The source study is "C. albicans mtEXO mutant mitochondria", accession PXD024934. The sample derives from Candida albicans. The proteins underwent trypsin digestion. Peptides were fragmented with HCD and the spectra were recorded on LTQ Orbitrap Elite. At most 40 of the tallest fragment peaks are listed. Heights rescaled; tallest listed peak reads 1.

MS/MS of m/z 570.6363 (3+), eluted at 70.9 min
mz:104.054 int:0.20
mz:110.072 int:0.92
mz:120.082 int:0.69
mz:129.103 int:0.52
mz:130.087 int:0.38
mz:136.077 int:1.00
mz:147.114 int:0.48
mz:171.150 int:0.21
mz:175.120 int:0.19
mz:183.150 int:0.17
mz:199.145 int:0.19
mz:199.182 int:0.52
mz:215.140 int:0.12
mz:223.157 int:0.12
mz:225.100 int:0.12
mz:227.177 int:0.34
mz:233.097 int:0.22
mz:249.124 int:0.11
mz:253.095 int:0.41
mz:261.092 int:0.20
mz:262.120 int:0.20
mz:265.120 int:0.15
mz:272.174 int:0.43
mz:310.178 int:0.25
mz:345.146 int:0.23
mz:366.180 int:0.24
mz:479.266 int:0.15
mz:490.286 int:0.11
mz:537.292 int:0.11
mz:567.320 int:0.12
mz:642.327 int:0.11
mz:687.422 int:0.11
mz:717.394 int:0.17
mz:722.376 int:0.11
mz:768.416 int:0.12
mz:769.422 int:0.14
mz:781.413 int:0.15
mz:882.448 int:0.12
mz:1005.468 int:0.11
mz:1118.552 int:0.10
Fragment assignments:
147.114,y1
310.178,y2
567.320,y5
1005.468,y9
1118.552,y10
227.177,b2
479.266,b4
129.103,y1-H2O
130.087,y1-NH3
687.422,b6-H2O
642.327,b12-H2O++
199.182,a2
225.100,DH-CO internal
253.095,DH internal
366.180,LDH internal
110.072,immonium H
136.077,immonium Y
Shortlist:
1) LLDHILGEDHGTVYK (99%)
PTMs: none | Precursor error: +5.0 ppm | Intensity explained: 57% | Cleavages seen: 7 of 14 | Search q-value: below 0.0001 | Source protein: Protein MAM3 (CAALFM_C305410WA, A0A1D8PK91) | Residues: 219-233 | Taxon: Candida albicans | Order not fixed by the main ion series: D3-H4, G7-H10, G11-V13